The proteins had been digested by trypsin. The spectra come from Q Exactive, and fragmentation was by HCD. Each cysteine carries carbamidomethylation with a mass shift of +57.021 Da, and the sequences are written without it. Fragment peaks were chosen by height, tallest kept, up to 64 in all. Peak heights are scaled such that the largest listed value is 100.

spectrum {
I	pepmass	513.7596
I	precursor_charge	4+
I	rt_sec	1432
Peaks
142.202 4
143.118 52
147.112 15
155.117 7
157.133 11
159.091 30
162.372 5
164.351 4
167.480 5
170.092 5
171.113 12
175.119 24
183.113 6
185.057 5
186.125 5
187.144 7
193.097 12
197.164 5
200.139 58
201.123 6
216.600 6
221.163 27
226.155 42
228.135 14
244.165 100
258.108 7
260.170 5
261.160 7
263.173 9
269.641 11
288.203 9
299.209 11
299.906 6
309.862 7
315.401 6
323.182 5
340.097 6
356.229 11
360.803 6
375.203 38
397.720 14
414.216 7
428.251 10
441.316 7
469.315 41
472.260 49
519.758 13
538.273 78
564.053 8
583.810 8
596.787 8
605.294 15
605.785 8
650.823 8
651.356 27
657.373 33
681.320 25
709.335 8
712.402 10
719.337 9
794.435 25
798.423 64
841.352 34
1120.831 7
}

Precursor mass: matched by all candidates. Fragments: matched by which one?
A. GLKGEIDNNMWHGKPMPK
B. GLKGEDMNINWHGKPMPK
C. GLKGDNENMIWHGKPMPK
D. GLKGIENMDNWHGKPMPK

GLKGIENMDNWHGKPMPK, candidate D. The number of matched b and y ions is 11 for A, 10 for B, 10 for C and 13 for D.

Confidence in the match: 0.99
Peak labels: 143.118 a2, 147.112 y1, 159.091 imm W, 171.113 b2, 186.125 KG internal, 226.155 b5-H2O^2+, 244.165 y2, 299.209 b3, 323.182 HGK internal, 356.229 b4, 375.203 y3, 397.720 y7^2+, 414.216 GKPM internal, 428.251 KGIE internal, 441.316 a5, 469.315 b5, 472.260 y4, 596.787 y10-NH3^2+, 605.294 y10^2+, 657.373 y6, 712.402 b7, 794.435 y7